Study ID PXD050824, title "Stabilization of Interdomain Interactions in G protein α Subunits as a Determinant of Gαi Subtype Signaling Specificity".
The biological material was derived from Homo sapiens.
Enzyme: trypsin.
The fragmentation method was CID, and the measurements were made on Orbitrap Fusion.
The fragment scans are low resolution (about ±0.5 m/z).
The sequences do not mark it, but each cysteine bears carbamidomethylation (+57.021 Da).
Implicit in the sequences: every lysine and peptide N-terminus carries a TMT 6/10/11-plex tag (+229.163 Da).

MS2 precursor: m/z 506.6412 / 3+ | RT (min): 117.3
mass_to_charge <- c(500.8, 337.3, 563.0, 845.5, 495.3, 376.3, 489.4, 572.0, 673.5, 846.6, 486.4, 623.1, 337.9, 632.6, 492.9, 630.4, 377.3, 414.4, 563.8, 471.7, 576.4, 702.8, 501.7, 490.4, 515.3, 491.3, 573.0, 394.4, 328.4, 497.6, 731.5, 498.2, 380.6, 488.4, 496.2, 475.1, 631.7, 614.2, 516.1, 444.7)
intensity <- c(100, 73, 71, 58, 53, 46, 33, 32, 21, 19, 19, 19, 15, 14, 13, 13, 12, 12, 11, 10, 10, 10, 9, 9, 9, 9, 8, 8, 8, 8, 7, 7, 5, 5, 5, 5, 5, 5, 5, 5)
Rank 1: LTWTNPSIK
Certainty: near certain
Monoisotopic mass: 1516.9019 Da | Matched intensity: 69% | Bond coverage: 6 of 8 | Species: Homo sapiens | Stretches of unproven order: L1-W3
Annotation:
  376.3 y1
  489.4 y2
  576.4 y3
  673.5 y4
  337.3 y4²⁺
  394.4 y5²⁺
  444.7 y6²⁺
  630.4 b3
  731.5 b4
  845.5 b5
  515.3 b7²⁺
  572.0 b8²⁺
  328.4 y4-H2O²⁺
  414.4 b5-H2O²⁺
  563.0 b8-H2O²⁺
  500.8 parent-H2O³⁺
  377.3 y1 M+1
  490.4 y2 M+1
  846.6 b5 M+1